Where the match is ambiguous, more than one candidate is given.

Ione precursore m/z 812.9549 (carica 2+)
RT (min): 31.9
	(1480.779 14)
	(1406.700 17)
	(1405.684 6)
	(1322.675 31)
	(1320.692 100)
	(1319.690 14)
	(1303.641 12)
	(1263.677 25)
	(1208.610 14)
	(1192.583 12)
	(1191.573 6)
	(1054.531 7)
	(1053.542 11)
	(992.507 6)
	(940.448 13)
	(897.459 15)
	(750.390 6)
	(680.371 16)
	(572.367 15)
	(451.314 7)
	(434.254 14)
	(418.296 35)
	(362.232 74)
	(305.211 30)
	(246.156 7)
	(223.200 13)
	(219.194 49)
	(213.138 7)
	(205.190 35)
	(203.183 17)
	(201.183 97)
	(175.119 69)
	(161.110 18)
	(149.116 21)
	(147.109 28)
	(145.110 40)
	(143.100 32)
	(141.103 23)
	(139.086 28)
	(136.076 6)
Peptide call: (+304.21)-GPIIMELQTYR (50%); alternatively (+304.21)-GPILMELQTYR (50%)
The sequence fits with Ile and with Leu.
Peak assignments (best match):
136.08 imm Y
175.12 y1
305.21 cleaved tag
362.23 b1
572.37 b3
680.37 y5
940.45 y7
1053.54 y8
1263.68 y10

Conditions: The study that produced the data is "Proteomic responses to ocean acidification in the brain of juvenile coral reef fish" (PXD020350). Material from Acanthochromis polyacanthus was analysed. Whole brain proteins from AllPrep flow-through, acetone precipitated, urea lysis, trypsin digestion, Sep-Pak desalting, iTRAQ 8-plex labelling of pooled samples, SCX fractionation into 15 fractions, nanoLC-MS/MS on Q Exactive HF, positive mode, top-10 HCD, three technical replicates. Recorded for this sample: material: whole brain; time: juvenile, 5 weeks old; extract: protein, tryptic peptides, SCX fractionated; mixed channels: control and elevated CO2 (short-term, long-term, inter-generational) for sensitive and tolerant parental phenotypes. The peptides result from digestion with trypsin. The instrument used was Q Exactive HF.